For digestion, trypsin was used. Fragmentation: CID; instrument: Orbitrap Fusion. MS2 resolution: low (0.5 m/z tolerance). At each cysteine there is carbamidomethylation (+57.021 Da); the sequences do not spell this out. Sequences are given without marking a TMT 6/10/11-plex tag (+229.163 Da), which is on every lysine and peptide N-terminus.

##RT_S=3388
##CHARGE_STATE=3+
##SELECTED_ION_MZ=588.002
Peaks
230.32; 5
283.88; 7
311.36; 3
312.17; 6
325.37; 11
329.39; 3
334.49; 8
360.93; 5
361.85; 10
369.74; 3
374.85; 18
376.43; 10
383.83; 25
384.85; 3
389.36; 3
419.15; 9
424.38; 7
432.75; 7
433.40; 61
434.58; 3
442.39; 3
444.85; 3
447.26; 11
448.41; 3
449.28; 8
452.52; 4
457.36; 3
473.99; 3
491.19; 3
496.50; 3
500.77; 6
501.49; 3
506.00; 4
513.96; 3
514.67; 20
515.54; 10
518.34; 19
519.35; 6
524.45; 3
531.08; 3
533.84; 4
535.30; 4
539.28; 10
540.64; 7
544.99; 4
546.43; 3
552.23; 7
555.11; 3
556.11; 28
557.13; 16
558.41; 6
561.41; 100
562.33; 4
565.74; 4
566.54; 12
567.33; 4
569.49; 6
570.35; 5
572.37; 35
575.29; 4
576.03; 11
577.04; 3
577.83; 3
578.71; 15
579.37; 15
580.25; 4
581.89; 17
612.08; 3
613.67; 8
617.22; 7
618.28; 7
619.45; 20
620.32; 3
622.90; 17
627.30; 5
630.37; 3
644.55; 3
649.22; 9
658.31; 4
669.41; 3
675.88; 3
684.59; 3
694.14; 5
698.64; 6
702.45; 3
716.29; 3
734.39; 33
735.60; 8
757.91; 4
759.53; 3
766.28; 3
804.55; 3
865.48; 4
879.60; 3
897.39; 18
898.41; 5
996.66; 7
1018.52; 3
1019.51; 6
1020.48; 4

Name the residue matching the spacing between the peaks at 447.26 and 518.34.
Peak-to-peak difference 71.08; matches alanine (A), residue mass 71.04.

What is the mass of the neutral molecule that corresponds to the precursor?
1760.984 Da. Working: subtract the proton mass 1.00728 from the m/z, then multiply by 3.

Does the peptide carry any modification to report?
No modifications to list.

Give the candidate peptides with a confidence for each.
1. AAGHTVVYDTAAK, high, 99%

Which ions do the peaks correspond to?
433.40,b7 2+
572.37,b9 2+
734.39,y5
383.83,b6 2+
514.67,b8 2+
619.45,y4
518.34,y3
374.85,b6-H2O 2+
897.39,y6
622.90,b10 2+
566.54,b4
447.26,y2
376.43,y1
539.28,y8-H2O 2+
649.22,b5-H2O or b11-H2O 2+
996.66,y7
519.35,y3 M+1
898.41,y6 M+1
865.48,b7
620.32,y4 M+1
448.41,y2 M+1

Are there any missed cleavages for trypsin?
Zero.

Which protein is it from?
Phosphoglycerate dehydrogenase (PAPYR_6384, A0ABQ8UHT1), residues 43 to 55.